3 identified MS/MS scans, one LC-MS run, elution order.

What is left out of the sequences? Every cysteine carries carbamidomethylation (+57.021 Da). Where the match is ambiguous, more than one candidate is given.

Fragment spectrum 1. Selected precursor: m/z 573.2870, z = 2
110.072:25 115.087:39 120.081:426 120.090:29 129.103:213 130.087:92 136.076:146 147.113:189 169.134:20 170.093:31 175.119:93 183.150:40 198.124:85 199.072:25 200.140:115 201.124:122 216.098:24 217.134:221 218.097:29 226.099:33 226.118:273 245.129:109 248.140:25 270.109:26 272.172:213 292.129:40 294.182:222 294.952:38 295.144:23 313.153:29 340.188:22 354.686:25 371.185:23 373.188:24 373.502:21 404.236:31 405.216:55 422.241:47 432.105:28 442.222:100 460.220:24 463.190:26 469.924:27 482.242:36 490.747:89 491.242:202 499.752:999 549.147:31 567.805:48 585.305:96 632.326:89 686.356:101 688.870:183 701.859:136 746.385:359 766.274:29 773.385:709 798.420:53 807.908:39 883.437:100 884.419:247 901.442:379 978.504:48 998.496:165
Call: FPQSTYQFK - very strong
Bonds covered: 8 of 8 | Source protein: Cadherin-6 (CDH6, P55285) | Observed mass: 1144.559 Da
Peak identities:
147.113,y1
294.182,y2
422.241,y3
585.305,y4
686.356,y5
773.385,y6
901.442,y7
998.496,y8
499.752,y8++
245.129,b2
373.188,b3
460.220,b4
129.103,y1-H2O
130.087,y1-NH3
405.216,y3-NH3
883.437,y7-H2O
884.419,y7-NH3
442.222,y7-H2O++
490.747,y8-H2O++
491.242,y8-NH3++
217.134,a2
198.124,internal PQ-CO
216.098,internal QS
226.118,internal PQ
292.129,internal YQ
313.153,internal PQS
120.081,immonium F
136.076,immonium Y

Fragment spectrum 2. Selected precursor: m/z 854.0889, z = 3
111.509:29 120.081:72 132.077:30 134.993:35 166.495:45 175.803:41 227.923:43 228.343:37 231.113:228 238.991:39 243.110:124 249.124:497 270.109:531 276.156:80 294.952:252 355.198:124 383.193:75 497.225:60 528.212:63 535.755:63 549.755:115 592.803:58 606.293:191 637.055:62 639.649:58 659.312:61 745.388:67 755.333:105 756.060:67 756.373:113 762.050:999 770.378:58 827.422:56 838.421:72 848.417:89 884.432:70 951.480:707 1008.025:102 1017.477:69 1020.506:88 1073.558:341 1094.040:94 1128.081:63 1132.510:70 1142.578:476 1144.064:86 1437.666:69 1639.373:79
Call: EFPGDLPEHTNHLSLQNNQLEK - strong
Bonds covered: 8 of 21 | Source protein: Podocan (PODN, Q7Z5L7) | Observed mass: 2559.245 Da
Peak identities:
276.156,y2
745.388,y6
1073.558,y9
838.421,y14++
951.480,y16++
1008.025,y17++
1094.040,y19++
1142.578,y20++
762.050,y20+++
659.312,b6
528.212,b5-H2O
249.124,a2
848.417,precursor-NH3+++
270.109,internal PGD
383.193,internal PGDL
120.081,immonium F

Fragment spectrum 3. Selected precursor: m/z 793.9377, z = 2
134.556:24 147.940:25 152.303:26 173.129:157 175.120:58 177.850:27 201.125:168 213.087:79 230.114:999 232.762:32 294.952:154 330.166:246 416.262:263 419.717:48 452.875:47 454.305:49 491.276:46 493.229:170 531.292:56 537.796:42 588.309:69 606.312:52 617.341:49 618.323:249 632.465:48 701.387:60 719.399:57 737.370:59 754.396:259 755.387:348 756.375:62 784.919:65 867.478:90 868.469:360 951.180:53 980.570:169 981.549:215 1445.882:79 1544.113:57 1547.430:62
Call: SLEYLLLHSN[+0.9840]QLR - strong
Bonds covered: 10 of 12 | Source protein: Podocan (PODN, Q7Z5L7) | Observed mass: 1585.861 Da
Peak identities:
175.120,y1
416.262,y3
531.292,y4
618.323,y5
755.387,y6
868.469,y7
981.549,y8
491.276,y8++
201.125,b2
330.166,b3
493.229,b4
606.312,b5
719.399,b6
737.370,y6-H2O
588.309,b5-H2O
701.387,b6-H2O
173.129,a2
784.919,precursor-H2O++

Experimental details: The sample derives from Homo sapiens. Cleavage enzyme: trypsin. The experiment used HCD for fragmentation.